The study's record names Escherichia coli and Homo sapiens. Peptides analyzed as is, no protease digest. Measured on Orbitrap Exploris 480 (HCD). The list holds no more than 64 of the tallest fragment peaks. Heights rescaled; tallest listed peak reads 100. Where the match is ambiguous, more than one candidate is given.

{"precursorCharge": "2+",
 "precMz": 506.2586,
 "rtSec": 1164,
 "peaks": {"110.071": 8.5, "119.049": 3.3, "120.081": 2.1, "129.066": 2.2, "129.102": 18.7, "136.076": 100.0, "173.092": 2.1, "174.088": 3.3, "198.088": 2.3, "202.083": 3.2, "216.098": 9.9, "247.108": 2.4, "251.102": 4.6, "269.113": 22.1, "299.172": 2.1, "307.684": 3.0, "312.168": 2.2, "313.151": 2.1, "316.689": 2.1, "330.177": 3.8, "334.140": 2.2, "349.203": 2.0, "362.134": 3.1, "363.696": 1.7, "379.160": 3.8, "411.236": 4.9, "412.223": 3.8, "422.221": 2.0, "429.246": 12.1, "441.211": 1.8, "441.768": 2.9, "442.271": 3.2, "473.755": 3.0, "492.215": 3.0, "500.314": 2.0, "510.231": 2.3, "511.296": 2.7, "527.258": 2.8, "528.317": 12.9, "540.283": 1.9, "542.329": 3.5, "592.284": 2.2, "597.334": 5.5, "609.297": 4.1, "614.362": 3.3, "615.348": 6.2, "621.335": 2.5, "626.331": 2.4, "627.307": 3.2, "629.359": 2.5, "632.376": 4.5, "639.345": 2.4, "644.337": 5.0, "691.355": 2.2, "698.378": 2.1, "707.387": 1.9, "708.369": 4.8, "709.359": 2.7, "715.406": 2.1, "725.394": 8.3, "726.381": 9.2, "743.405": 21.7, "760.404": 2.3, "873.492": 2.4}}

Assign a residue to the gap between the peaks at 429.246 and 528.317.
Subtraction gives 99.071, which matches the residue mass of valine (V) (99.068).

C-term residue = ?
S = serine.

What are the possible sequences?
NSKVVSQYS
Certainty: confident, 99%

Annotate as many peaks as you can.
136.08 = immonium Y | 269.11 = y2 | 743.41 = b7 | 528.32 = b5 | 429.25 = b4 | 216.10 = int. SQ | 726.38 = b7-17 | 725.39 = b7-18 | 615.35 = b6 | 597.33 = b6-18 | 411.24 = b4-18 | 251.10 = y2-18 | 379.16 = y3-18 | 412.22 = b4-17 | 330.18 = b3 | 174.09 = a2 | 202.08 = b2 | 198.09 = int. SQ-18 | 312.17 = b3-18 | 313.15 = b3-17 | 299.17 = b6-18^2 | 715.41 = a7 | 363.70 = b7-17^2

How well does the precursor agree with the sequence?
Calc. m/z 506.2589, error -0.6 ppm.